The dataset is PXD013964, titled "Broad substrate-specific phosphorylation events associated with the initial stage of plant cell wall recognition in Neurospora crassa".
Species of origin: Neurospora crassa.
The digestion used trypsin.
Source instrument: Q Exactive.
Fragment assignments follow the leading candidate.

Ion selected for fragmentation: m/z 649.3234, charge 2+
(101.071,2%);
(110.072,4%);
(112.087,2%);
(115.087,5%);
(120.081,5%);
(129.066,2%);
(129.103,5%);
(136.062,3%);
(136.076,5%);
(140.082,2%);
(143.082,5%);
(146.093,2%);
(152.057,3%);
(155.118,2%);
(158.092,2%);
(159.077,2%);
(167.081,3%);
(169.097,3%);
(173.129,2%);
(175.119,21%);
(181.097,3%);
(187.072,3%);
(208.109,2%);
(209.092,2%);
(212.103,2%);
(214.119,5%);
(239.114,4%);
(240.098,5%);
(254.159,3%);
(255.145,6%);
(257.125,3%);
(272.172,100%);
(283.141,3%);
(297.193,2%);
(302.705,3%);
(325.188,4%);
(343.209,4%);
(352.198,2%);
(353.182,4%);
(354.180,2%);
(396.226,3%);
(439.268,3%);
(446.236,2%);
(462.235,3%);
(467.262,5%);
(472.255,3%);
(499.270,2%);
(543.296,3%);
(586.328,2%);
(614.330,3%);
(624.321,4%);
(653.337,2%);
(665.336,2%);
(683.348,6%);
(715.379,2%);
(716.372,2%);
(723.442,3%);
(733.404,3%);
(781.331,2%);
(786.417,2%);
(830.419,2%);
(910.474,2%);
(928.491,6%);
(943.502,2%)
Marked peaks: 112.09 is imm(R-NH3), 115.09 is a2+, 120.08 is imm(F), 143.08 is b2+, 158.09 is y1-NH3+, 175.12 is y1+, 214.12 is b3+, 254.16 is y2-H2O+, 255.15 is y2-NH3+, 272.17 is y2+, 354.18 is b5-H3PO4+, 462.24 is int FAKD, 467.26 is b6-H3PO4+, 586.33 is y5+, 614.33 is b7-H3PO4+, 716.37 is y6-NH3+, 733.40 is y6+, 928.49 is b10-H3PO4+
Interpretation: AAAAS[+79.9663]IFAKDPR
How sure: highly likely
Modified residues: phosphorylation on S5 | Calculated mass: 1296.6228 Da | Precursor mass error: +7.3 ppm | Explained intensity: 58% | Backbone bonds with an ion: 6 of 11 | Species: Neurospora crassa | Observed mass: 1296.632 Da | Order taken from the database: A4-I6, A8-D10